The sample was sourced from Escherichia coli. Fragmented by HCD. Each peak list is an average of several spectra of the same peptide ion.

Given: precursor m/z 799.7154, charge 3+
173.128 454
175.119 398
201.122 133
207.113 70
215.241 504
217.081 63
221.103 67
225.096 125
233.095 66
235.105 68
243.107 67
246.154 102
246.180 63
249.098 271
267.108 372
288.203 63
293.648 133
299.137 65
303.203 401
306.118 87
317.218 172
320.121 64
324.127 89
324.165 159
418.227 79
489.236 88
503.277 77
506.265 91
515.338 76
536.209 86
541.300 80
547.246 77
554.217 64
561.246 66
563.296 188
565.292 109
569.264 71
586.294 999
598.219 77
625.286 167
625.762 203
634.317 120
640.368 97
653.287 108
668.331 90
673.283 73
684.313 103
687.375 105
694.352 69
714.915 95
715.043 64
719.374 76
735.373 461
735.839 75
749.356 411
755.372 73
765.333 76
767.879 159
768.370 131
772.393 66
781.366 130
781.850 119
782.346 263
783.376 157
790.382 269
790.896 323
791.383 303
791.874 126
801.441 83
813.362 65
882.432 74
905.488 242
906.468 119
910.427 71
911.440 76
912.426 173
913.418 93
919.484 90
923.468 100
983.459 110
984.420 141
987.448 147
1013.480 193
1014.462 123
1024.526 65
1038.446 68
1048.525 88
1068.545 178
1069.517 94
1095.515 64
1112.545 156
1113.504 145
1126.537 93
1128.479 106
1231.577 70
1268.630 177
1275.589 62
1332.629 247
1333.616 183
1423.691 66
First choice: SIGATTHVGVTASSDTF(+15.99)YPGQER, probability 99%
Mods: oxidation on F17; Monoisotopic mass: 2396.1244 Da; Share of listed intensity explained: 28%; Bond coverage: 13 of 22; Protein match: Uridine phosphorylase (udp, P12758); Protein positions: 146-168; Order not fixed by the main ion series: S1-I2, G3-T5, T6-H7, V8-V10, A12-S14, Q21-E22
Ion assignments: 173.128 = a2, 175.119 = y1, 201.122 = b2, 293.648 = y5++, 489.236 = y4, 569.264 = y5-NH3, 586.294 = y5, 668.331 = b7, 749.356 = y6, 905.488 = b10-H2O, 912.426 = y7, 913.418 = y7 M+1, 923.468 = b10, 983.459 = b20++, 984.420 = y18++, 1013.480 = y8, 1024.526 = b11, 1038.446 = b21-H2O++, 1128.479 = y9